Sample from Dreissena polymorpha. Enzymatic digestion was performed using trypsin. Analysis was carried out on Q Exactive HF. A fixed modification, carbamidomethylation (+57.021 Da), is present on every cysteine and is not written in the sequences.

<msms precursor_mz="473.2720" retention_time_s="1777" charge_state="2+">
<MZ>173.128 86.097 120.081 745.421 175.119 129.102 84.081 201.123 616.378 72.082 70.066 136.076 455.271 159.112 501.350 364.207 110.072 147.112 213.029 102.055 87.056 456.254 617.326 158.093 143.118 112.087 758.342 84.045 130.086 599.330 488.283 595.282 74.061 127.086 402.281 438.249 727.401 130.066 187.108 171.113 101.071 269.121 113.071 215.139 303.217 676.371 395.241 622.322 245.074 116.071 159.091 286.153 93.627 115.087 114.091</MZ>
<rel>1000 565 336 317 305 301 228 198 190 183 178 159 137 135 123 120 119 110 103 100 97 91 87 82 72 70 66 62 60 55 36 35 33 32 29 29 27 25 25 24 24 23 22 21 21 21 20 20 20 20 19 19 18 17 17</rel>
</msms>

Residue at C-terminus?
Residue: lysine (K).

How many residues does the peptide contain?
The peptide is 8 residues long.

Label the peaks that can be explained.
mz,ion
72.082,imm V
84.045,imm E-H2O
84.081,imm K-NH3
86.097,imm L/I
102.055,imm E
112.087,imm R-NH3
129.102,y1-H2O
130.086,y1-NH3
147.112,y1
173.128,a2
201.123,b2
303.217,y2
364.207,y6-H2O^2
402.281,y3
501.350,y4
616.378,y5
745.421,y6

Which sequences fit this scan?
1) SLEDVVRK: near certain, 99%

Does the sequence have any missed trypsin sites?
The peptide has 1, after R7.